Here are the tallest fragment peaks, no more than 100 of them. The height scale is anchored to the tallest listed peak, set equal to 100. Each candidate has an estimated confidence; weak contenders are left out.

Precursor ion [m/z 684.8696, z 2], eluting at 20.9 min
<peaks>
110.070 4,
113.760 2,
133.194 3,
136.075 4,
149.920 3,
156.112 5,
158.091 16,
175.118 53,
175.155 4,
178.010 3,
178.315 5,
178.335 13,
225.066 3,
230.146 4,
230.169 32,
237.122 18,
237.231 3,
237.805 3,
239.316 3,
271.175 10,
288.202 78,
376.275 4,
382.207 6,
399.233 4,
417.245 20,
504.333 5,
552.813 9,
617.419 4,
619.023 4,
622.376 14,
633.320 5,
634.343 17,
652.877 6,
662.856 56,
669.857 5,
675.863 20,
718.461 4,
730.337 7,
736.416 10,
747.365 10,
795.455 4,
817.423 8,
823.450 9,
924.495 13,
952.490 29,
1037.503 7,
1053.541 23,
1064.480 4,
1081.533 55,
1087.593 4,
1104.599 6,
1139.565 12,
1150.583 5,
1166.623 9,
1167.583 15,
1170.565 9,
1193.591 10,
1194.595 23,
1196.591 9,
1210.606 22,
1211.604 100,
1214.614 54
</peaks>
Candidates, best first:
1. TYK[+229.1629]NSEELR | 99%
Mods: a TMT 6/10/11-plex tag on K3
Molecular formula: C56[13C]4H98N15[15N]O20
Matched intensity: 51%
Cleavages seen: 8 of 8
Protein match: Proteasome inhibitor PI31 subunit (PSMF1, Q92530)
Protein positions: 123-131
Organism: Homo sapiens
Stretches of unproven order: none
Matched peaks: 288.202 [y2] | 1081.533 [b7] | 175.118 [y1] | 230.169 [intact tag] | 952.490 [b6] | 1053.541 [a7] | 675.863 [p-H2O^2] | 417.245 [y3] | 237.122 [a2] | 634.343 [y8^2] | 158.091 [y1-NH3] | 622.376 [b3] | 924.495 [a6] | 736.416 [b4] | 271.175 [y2-NH3] | 747.365 [y6] | 552.813 [y7^2] | 823.450 [b5] | 730.337 [y6-NH3] | 633.320 [y5] | 795.455 [a5] | 136.075 [immonium Y] | 399.233 [y3-H2O] | 1087.593 [y7-NH3]

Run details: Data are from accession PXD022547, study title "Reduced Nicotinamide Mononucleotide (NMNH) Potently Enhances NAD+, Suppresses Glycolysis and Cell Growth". Origin (species): Homo sapiens. Sample conditions: material: cultured cells. The digestion used trypsin. Setup: Orbitrap Fusion Lumos, HCD.